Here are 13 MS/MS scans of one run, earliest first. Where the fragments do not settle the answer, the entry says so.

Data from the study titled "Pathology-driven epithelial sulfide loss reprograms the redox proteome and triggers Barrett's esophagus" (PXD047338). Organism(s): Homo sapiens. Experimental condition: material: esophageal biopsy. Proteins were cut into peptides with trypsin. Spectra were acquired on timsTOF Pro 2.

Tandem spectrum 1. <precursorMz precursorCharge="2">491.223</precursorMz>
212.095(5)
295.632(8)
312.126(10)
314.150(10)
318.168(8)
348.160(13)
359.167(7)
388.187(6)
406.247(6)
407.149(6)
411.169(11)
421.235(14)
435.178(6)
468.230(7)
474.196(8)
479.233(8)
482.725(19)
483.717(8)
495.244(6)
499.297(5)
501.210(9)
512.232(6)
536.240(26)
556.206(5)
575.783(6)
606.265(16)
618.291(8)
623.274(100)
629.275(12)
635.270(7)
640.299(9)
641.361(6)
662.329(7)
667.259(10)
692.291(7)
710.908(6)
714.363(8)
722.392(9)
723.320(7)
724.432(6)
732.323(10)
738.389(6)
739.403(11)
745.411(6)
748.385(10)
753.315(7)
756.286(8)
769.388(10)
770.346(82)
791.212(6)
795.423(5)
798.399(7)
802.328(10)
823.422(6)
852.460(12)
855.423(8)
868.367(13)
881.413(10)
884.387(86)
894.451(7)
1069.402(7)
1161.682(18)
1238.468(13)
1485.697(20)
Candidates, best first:
  PNFSGNW[Dioxidation]K - 0.85
  something unlisted - 0.15
Fragment assignments: 348.160 y2-NH3 | 359.167 b3 | 479.233 y3 | 536.240 y4 | 623.274 y5 | 753.315 y6-NH3 | 770.346 y6 | 884.387 y7

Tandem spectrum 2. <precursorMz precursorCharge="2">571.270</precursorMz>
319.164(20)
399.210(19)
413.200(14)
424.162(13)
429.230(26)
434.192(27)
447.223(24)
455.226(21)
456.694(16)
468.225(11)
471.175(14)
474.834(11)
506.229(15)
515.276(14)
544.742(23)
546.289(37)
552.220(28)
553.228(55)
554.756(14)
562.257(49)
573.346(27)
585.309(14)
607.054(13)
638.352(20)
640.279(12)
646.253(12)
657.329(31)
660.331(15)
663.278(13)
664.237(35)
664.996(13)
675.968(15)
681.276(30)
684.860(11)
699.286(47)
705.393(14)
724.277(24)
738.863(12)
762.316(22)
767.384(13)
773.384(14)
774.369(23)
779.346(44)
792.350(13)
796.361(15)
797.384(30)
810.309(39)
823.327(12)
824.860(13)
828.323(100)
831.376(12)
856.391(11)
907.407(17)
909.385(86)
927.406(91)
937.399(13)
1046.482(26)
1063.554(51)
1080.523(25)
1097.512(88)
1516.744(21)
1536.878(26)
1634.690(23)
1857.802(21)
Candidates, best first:
  TIVEEVQDGK, carrying an aluminium ion in place of three protons (+23.958 Da) at an undetermined site - 0.90
Fragment assignments: 319.164 y3 | 447.223 y4 | 546.289 y5 | 562.257 p-H2O++ | 681.276 y6-H2O | 699.286 y6 | 810.309 y7-H2O | 828.323 y7 | 909.385 y8-H2O | 927.406 y8

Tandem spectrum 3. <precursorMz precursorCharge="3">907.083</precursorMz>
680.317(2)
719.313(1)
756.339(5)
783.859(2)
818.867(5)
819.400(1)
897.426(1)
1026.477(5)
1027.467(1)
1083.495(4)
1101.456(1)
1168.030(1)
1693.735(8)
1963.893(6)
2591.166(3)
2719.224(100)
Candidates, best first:
  GAP[Oxidation]GDRGEP[Oxidation]GPP[Oxidation]GPAGFAGPP[Oxidation]GADGQP[Oxidation]GAK - 0.30
  something unlisted - 0.70
Fragment assignments: 756.339 b8 | 783.859 y18-NH3++ | 818.867 b18++ | 897.426 y20++ | 1026.477 y11 | 1083.495 y12 | 1693.735 b19 | 1963.893 y22 | 2591.166 y28 | 2719.224 p

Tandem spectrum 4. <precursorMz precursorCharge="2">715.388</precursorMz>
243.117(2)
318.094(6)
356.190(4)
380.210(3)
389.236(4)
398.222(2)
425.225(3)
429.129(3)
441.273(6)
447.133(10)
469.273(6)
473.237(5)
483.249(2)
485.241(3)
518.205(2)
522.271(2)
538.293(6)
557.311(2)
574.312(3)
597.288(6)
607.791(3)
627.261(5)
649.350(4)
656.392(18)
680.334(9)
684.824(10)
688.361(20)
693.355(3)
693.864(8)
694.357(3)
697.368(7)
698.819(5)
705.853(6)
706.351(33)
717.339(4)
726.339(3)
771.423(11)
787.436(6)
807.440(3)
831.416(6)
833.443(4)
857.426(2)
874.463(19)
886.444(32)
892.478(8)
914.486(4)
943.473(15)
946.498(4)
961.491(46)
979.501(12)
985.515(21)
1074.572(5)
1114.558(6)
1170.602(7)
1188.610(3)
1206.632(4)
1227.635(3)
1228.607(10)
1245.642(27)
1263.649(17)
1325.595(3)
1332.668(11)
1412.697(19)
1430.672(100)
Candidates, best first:
  AIGGGLSSVGGGSST[Dehydrated]IK - 0.15
  AIGGGLSSVGGGS[Dehydrated]STIK - 0.10
  AIGGGLSSVGGGSS[Dehydrated]TIK - 0.10
  something unlisted - 0.65
Fragment assignments, assuming the first: 356.190 b5 | 469.273 b6 | 538.293 b7-H2O | 574.312 y6 | 688.361 y8 | 787.436 y9 | 857.426 y10-NH3 | 874.463 y10 | 943.473 y11-H2O | 961.491 y11 | 1074.572 y12 | 1114.558 y13-NH3 | 1170.602 y14-H2O | 1188.610 y14 | 1227.635 y15-H2O | 1228.607 y15-NH3 | 1245.642 y15

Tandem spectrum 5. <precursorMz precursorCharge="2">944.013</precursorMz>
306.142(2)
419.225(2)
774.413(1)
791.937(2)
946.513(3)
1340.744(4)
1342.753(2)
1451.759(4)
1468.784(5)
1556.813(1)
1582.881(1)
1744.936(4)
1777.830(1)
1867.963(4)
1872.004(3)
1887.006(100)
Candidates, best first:
  AAYLQETGKPLD[Dehydrated]ETLKK - 0.10
  AAYLQET[Dehydrated]GKPLDETLKK - 0.10
  AAYLQETGKPLDET[Dehydrated]LKK - 0.10
  AAYLQE[Dehydrated]TGKPLDETLKK - 0.05
  something unlisted - 0.65
Fragment assignments, assuming the first: 306.142 b3 | 419.225 b4 | 1340.744 y12 | 1451.759 y13-NH3 | 1468.784 y13 | 1744.936 y15 | 1887.006 p

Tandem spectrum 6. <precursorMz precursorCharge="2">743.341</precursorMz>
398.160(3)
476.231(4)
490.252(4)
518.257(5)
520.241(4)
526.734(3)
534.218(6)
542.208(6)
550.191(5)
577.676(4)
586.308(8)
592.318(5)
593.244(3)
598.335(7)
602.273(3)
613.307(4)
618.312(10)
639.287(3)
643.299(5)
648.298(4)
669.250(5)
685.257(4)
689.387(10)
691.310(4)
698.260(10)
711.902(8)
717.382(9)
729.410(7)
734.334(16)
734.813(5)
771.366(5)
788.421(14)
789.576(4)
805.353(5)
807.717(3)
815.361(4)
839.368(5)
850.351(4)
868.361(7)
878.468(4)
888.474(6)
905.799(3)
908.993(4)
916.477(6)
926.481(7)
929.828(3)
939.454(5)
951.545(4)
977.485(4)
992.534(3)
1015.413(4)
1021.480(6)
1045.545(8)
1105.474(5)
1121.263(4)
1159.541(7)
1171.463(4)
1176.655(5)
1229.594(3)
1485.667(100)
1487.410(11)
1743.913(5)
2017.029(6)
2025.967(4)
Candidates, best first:
  SSEIEQAVQSLDR and an aluminium ion in place of three protons (+23.958 Da), position not fixed by the fragments - 0.40
  something unlisted - 0.60
Fragment assignments: 490.252 y4 | 618.312 y5 | 691.310 y12-NH3++ | 698.260 b6 | 717.382 y6 | 734.334 p-H2O++ | 734.813 p-NH3++ | 788.421 y7 | 850.351 b8-H2O | 868.361 b8 | 916.477 y8 | 1045.545 y9 | 1485.667 p

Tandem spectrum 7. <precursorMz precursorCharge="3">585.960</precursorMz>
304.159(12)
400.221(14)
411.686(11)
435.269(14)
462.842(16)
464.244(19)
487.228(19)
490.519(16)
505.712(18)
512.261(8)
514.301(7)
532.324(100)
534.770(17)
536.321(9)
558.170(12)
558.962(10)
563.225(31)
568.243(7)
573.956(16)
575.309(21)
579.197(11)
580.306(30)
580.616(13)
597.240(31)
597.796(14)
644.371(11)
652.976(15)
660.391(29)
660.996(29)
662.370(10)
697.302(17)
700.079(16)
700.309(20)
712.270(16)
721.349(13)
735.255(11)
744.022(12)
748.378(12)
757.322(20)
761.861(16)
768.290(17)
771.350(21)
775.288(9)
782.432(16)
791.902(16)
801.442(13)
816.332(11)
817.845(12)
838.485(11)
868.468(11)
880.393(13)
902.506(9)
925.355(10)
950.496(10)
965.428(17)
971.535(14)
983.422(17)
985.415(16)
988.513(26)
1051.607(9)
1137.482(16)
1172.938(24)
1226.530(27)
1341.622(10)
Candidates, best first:
  KSVEEVASEIQPFLR plus an aluminium ion in place of three protons (+23.958 Da), site not determined - 0.90
Fragment assignments: 435.269 y3 | 532.324 y4 | 597.240 b5 | 660.391 y5 | 721.349 y12++ | 902.506 y7 | 965.428 b9-H2O | 971.535 y8-H2O | 983.422 b9

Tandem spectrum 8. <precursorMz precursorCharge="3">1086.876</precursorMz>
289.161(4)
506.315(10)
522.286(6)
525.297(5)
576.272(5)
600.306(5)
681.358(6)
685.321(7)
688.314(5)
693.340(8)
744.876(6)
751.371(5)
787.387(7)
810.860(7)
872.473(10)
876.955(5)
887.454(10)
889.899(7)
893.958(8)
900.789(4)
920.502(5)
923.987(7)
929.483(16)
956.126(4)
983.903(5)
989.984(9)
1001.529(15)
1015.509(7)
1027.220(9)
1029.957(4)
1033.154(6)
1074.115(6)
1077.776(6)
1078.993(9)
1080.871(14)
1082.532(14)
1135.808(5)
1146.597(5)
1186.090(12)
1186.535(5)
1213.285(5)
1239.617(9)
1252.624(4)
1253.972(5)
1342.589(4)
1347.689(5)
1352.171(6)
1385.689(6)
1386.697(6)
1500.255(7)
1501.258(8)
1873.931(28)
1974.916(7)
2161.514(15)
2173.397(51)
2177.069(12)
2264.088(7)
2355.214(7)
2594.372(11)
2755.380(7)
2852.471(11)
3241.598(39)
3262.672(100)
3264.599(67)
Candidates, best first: no reliable match

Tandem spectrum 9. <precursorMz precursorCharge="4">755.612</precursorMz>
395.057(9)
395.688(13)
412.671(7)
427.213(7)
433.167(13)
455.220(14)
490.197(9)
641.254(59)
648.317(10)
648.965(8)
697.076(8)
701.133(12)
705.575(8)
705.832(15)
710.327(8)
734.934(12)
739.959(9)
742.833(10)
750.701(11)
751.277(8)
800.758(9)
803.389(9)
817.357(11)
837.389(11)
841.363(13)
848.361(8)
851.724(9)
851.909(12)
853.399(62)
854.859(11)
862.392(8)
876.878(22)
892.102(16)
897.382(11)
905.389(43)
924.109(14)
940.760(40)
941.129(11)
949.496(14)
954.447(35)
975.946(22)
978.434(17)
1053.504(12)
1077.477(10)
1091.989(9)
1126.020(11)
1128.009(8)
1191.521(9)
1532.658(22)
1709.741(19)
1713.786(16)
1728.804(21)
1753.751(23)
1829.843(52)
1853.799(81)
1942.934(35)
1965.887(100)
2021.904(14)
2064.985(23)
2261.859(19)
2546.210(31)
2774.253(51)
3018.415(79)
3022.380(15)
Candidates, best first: unassigned

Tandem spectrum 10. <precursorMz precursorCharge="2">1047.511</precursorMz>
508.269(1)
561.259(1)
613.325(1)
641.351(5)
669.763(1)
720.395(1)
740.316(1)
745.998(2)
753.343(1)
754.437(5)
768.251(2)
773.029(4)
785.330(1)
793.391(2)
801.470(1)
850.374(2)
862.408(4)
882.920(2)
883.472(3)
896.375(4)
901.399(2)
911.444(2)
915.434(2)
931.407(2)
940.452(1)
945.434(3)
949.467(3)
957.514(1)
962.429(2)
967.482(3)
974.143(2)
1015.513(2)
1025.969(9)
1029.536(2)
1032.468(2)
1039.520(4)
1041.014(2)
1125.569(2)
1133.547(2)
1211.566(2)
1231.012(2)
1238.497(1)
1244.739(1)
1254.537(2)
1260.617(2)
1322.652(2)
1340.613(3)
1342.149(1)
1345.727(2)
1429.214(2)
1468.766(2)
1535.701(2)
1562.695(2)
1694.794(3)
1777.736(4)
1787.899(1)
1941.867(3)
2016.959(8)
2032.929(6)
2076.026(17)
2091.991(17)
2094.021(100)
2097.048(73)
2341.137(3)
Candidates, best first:
  SPITELLEQN[Deamidated]GGYGSATLSR - 0.35
  something unlisted - 0.65
Fragment assignments: 641.351 b6 | 754.437 b7 | 883.472 b8 | 911.444 y9 | 1211.566 y12 | 1340.613 y13

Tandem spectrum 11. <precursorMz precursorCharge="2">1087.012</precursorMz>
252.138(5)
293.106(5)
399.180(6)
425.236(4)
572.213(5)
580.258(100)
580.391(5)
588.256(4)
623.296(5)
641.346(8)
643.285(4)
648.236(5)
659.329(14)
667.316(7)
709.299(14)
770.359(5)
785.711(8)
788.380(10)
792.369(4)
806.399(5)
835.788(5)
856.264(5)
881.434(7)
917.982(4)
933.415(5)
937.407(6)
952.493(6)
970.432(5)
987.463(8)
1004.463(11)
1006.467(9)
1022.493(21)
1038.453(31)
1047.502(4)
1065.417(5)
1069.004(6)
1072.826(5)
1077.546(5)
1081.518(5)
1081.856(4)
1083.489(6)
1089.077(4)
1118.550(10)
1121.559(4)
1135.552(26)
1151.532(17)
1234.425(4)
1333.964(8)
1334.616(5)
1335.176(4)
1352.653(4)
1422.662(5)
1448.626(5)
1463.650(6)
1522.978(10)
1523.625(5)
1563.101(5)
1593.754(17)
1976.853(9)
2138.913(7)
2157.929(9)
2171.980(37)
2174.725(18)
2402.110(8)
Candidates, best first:
  TVSGNTVEYALTDLEPATEY - 0.90
Peptide ends: one end was not made by the enzyme
Fragment assignments: 293.106 y2-H2O | 580.258 y5 | 659.329 b7 | 709.299 y6 | 770.359 b8-H2O | 788.380 b8 | 933.415 b9-H2O | 937.407 y8 | 1004.463 b10-H2O | 1038.453 y9 | 1135.552 b11 | 1151.532 y10 | 1334.616 b13-NH3 | 1593.754 b15

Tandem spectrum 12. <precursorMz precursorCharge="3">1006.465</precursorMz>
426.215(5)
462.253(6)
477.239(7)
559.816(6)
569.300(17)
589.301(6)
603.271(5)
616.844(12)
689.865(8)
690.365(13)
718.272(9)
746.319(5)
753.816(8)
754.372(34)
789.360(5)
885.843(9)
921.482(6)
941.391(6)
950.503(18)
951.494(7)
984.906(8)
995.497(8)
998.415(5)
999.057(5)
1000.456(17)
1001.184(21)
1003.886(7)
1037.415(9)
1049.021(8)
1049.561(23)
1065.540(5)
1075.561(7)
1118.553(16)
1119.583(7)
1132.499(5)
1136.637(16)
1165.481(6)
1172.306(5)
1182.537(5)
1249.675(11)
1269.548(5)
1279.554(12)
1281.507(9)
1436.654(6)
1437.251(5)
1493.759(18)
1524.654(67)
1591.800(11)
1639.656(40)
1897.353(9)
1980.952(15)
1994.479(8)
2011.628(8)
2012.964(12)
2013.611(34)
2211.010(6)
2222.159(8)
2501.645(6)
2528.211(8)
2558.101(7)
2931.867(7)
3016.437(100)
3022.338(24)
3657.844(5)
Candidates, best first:
  SFIKDYPVVSIEDPFDQDDW[Dioxidation]GAWQK - 0.85
  something unlisted - 0.15
Fragment assignments: 426.215 b7++ | 589.301 y5 | 616.844 b11-NH3++ | 689.865 b12++ | 753.816 y12-H2O++ | 754.372 b6 | 941.391 y15++ | 950.503 b8 | 984.906 y16++ | 1000.456 p-H2O+++ | 1037.415 y8 | 1049.561 b9 | 1119.583 b10-NH3 | 1132.499 y19++ | 1165.481 y9 | 1249.675 b11 | 1493.759 b13 | 1524.654 y12 | 1639.656 y13 | 1980.952 b17 | 2211.010 b19

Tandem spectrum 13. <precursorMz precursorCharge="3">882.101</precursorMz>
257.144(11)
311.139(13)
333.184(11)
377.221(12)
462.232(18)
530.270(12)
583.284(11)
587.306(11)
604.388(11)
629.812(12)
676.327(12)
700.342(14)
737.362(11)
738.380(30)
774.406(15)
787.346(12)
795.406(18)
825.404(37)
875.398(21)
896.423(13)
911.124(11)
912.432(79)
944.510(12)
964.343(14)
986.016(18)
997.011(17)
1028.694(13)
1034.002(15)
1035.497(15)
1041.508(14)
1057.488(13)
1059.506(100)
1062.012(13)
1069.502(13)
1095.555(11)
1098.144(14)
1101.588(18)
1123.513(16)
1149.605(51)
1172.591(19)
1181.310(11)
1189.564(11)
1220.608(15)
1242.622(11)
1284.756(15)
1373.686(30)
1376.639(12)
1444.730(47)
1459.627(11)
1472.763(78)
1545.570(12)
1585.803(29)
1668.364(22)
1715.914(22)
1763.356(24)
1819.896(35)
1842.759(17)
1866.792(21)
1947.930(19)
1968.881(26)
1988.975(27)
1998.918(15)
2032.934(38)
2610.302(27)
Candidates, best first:
  GQFQGRPVSVW[Oxidation]DVLFSSYLSEAR - 0.25
  GQFQGRP[Oxidation]VSVWDVLFSSYLSEAR - 0.10
  something unlisted - 0.65
Fragment assignments, assuming the first: 462.232 y4 | 629.812 b11++ | 738.380 y6 | 825.404 y7 | 912.432 y8 | 986.016 y17++ | 1035.497 b18++ | 1041.508 y9-H2O | 1059.506 y9 | 1172.591 y10 | 1373.686 b12 | 1585.803 b14 | 1819.896 b16